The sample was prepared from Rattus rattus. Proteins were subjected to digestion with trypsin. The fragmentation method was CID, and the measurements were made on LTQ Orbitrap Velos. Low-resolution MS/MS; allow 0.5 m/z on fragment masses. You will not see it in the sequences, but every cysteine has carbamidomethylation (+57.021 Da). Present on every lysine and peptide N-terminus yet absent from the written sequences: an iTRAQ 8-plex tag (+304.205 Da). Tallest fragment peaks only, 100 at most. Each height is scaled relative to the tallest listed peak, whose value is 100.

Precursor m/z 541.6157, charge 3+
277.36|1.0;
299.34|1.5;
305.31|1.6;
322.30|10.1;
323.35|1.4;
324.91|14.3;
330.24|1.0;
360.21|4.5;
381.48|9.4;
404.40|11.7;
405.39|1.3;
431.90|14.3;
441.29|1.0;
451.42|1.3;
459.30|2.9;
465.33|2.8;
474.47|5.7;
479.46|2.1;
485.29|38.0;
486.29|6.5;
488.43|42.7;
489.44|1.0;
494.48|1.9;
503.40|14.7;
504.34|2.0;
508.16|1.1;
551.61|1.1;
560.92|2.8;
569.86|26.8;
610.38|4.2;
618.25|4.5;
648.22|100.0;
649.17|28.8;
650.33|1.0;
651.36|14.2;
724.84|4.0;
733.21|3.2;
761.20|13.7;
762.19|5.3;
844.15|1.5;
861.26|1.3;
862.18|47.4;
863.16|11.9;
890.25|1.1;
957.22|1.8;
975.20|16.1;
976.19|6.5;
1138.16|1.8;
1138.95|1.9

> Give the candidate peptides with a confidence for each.
VVDDEIYYFR
Estimated probability: 0.99

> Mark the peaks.
y4 648.22; b5 862.18; b6++ 488.43; y3 485.29; y4 isotope 649.17; b7++ 569.86; b6 975.20; y7++ or b2 503.40; y4++ 324.91; b5++ 431.90; b8++ 651.36; y5 761.20; b5 isotope 863.16; b1 404.40; y2 322.30; y5++ 381.48; b6 isotope 976.19; y3 isotope 486.29; y5 isotope 762.19; b3 618.25; y9++ 610.38; b9++ 724.84; b4 733.21; b1 isotope 405.39

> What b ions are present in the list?
b1, b3, b4, b5, b6, b7, b8 and b9.

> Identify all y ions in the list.
y2, y3, y4, y5 and y9.

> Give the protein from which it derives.
Protein polybromo-1 (rCG_42310, A6KG07, Rattus norvegicus), residues 1151 to 1160; it is shared, with other genes numbering 1.